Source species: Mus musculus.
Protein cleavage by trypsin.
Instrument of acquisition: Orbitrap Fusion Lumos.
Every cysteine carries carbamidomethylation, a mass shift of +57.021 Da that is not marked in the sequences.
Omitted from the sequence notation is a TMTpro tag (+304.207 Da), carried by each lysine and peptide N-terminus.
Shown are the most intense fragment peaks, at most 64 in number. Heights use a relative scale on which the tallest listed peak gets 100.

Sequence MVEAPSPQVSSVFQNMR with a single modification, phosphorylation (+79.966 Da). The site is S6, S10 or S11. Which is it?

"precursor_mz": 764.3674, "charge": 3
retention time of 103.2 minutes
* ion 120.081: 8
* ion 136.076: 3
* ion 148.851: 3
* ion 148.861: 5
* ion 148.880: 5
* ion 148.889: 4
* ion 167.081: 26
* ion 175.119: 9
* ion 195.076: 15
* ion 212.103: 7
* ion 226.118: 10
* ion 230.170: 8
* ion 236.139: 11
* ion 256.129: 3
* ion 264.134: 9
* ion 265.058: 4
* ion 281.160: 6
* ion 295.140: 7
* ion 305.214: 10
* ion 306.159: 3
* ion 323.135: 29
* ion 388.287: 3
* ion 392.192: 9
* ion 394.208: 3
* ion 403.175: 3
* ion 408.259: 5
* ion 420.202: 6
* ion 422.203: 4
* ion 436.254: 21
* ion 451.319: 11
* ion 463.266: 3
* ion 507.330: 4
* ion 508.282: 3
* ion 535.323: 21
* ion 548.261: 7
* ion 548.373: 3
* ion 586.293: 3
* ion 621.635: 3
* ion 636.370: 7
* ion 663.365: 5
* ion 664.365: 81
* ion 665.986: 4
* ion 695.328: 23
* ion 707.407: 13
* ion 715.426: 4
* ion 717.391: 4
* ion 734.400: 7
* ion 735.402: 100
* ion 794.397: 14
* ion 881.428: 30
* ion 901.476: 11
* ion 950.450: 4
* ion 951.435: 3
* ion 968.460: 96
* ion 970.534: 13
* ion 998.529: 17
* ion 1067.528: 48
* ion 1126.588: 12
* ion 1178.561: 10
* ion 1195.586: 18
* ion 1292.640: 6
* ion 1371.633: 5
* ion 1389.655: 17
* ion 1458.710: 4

The site is S6: MVEAPS[Phospho]PQVSSVFQNMR. The site that agrees with y8 at 968.460, y9 at 1067.528 and y10 at 1195.586 is S6 and not S10. y7 at 881.428, y8 at 968.460 and y9 at 1067.528: consistent with S6, not with S11.

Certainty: confident, 99%
Peak labels: 120.08 immonium F | 175.12 y1 | 226.12 PQ internal | 265.06 PS[Phospho] internal | 305.21 whole tag | 306.16 y2 | 403.18 y3-NH3 | 408.26 a1 | 420.20 y3 | 436.25 b1 | 507.33 a2 | 535.32 b2 | 548.26 y4 | 636.37 a3 | 664.37 b3 | 695.33 y5 | 707.41 a4 | 717.39 b4-H2O | 735.40 b4 | 794.40 y6 | 881.43 y7 | 901.48 b6-H3PO4 | 950.45 y8-H2O | 951.44 y8-NH3 | 968.46 y8 | 998.53 b7-H3PO4 | 1067.53 y9 | 1126.59 b8-H3PO4 | 1178.56 y10-NH3 | 1195.59 y10 | 1292.64 y11 | 1458.71 y13-H3PO4